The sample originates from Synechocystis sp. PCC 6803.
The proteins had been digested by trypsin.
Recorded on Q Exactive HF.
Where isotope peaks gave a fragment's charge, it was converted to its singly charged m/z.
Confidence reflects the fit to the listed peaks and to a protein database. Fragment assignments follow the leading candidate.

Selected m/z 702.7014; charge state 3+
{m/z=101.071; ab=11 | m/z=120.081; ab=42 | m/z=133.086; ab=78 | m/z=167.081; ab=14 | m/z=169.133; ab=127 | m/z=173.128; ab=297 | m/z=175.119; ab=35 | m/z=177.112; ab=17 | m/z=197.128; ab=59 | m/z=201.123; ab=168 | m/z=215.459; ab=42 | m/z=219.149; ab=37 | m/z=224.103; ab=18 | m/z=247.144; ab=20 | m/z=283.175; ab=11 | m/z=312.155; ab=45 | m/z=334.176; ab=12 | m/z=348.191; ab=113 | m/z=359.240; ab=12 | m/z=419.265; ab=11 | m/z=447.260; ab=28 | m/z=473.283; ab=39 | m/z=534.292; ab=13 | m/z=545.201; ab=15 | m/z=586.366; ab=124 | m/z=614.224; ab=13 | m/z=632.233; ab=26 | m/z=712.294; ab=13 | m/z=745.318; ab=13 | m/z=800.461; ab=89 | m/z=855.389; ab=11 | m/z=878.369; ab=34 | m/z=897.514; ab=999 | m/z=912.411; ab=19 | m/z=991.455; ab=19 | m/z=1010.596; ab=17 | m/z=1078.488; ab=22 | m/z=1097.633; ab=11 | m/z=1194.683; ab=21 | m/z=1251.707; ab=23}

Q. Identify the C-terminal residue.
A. Arginine (R).

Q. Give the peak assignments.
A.
897.514,y8
173.128,a2
201.123,b2
169.133,internal PV-CO
586.366,y5
348.191,b3
800.461,y7
197.128,internal PV
312.155,internal PVD
120.081,imm(F)
473.283,y4
219.149,internal VF-CO
175.119,y1
447.260,b4
1251.707,y12
1078.488,b11-H2O
1194.683,y11
247.144,internal VF
912.411,b9
991.455,b10-H2O
1010.596,y9
534.292,b5
334.176,internal FVS
359.240,y3
1097.633,y10
855.389,b8
419.265,a4

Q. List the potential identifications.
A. TVFVSSSM(ox)GPSIPVDINALR
Estimated confidence: 99%

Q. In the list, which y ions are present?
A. y1, y3, y4, y5, y7, y8, y9, y10, y11 and y12.

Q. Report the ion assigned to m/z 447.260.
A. You are looking at b4 at m/z 447.260, which corresponds to the first 4 residues (TVFV), charge 1+.

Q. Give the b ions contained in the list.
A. b2, b3, b4, b5, b8 and b9.